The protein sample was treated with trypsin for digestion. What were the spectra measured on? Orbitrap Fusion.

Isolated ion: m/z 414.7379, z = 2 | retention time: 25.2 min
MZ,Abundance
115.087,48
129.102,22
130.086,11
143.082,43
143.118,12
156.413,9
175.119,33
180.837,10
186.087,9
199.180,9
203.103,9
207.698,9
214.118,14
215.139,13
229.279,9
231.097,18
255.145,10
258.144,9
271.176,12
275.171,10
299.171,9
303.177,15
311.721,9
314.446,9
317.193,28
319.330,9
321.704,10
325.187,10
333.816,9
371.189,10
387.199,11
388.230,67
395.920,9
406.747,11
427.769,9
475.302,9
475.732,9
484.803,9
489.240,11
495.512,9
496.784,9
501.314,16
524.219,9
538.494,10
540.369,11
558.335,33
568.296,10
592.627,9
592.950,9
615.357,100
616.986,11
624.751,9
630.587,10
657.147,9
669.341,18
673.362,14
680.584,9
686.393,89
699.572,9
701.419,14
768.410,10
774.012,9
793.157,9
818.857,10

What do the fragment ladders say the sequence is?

Converting the precursor at m/z 414.7379 (2+) to neutral mass gives 827.461 Da.

y series from the C-terminal end, starting value H2O + H+ (19.018):
y1 175.119: +156.101 = R
y3 317.193: +142.074 = maybe A + A
y4 388.230: +71.037 = A
y5 501.314: +113.084 = L/I
y6 558.335: +57.021 = G
y7 615.357: +57.022 = G
y8 686.393: +71.036 = A
What remains between the final y ion and the whole peptide (MH+)? 142.08 = maybe A + A

b fragments, read from the N-terminus, starting with one proton (1.007):
b2 143.082: +142.075 = maybe A + A
b3 214.118: +71.036 = A

From these steps alone: <gap 142.075>AGGLA<gap 142.074>R. L is written for L/I.

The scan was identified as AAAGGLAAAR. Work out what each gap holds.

Gap 142.075 -> AA (142.074)
Gap 142.074 -> AA (142.074)
Total: 827.461 Da calculated, 827.461 Da from the precursor.

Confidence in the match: confident
Annotation: 115.087 [a2], 143.082 [b2], 175.119 [y1], 186.087 [int AGG], 214.118 [b3], 299.171 [int AGGL], 317.193 [y3], 388.230 [y4], 501.314 [y5], 558.335 [y6], 615.357 [y7], 686.393 [y8]